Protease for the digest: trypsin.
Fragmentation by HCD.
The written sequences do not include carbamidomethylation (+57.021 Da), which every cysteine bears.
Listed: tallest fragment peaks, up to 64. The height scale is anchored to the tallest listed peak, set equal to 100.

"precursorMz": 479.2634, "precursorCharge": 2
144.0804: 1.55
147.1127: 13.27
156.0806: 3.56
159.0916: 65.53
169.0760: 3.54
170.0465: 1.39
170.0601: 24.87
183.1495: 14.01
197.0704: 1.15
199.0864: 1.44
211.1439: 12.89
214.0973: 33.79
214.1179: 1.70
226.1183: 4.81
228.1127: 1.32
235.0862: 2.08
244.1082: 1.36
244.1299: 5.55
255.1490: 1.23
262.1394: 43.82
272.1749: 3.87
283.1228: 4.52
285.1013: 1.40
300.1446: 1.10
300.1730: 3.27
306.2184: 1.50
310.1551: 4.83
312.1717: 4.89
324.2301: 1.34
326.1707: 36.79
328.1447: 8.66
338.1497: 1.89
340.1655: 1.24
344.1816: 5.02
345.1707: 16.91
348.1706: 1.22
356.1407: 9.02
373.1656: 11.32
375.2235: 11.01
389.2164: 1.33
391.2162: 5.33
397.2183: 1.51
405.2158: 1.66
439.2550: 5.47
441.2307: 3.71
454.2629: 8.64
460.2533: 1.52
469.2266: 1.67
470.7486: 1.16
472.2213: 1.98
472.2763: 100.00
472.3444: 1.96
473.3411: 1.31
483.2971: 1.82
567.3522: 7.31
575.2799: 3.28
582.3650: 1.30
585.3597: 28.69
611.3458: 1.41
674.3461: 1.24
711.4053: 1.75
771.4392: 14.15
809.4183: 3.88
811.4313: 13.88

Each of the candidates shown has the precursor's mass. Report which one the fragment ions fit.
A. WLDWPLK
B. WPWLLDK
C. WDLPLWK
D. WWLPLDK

D (WWLPLDK). b and y ions matched in the spectrum: 3 for A, 4 for B, 2 for C and 7 for D.

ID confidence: 99%
Annotated peaks:
y(4) 472.2763
immonium W 159.0916
y(2) 262.1394
int(PLD) 326.1707
y(5) 585.3597
a(2) 345.1707
y(6) 771.4392
int(LP-CO) 183.1495
y(1) 147.1127
int(LP) 211.1439
b(2) 373.1656
y(3) 375.2235
y(4)-H2O 454.2629
y(5)-H2O 567.3522
y(2)-H2O 244.1299
int(LPLD) 439.2550
int(WL-CO) 272.1749
int(WL) 300.1730
int(LPL) 324.2301
prec-NH3 2+ 470.7486